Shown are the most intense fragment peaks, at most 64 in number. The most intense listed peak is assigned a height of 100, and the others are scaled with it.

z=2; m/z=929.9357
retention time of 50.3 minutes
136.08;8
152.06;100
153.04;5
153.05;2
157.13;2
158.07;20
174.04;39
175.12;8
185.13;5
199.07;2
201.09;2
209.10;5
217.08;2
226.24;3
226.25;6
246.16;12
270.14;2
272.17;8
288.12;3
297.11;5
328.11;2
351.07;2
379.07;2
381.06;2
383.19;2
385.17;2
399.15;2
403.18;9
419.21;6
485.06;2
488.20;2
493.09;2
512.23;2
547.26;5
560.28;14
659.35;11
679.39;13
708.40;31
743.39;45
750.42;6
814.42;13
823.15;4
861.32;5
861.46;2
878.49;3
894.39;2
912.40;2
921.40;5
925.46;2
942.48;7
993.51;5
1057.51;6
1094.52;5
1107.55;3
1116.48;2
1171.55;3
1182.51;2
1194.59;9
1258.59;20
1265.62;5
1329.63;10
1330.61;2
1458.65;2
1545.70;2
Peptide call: LAESEASNDQAPVQM(ox)PR [0.99]
Formula: C75H123N23O30S | Error: +2.2 ppm | Matched intensity: 38% | Observed mass: 1857.857 Da
Annotated peaks: 157.13 -> a2, 175.12 -> y1, 185.13 -> b2, 272.17 -> y2, 288.12 -> internal AES, 383.19 -> b4-H2O, 419.21 -> y3, 512.23 -> b5-H2O, 547.26 -> y4, 679.39 -> y6-CH4SO, 743.39 -> y6, 750.42 -> y7-CH4SO, 814.42 -> y7, 878.49 -> y8-CH4SO, 925.46 -> y8-NH3, 942.48 -> y8, 993.51 -> y9-CH4SO, 1057.51 -> y9, 1107.55 -> y10-CH4SO, 1116.48 -> b11, 1171.55 -> y10, 1194.59 -> y11-CH4SO, 1258.59 -> y11, 1265.62 -> y12-CH4SO, 1329.63 -> y12, 1458.65 -> y13, 1545.70 -> y14

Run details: Proteolytic enzyme: trypsin. Instrument: Q Exactive HF; fragmentation: HCD.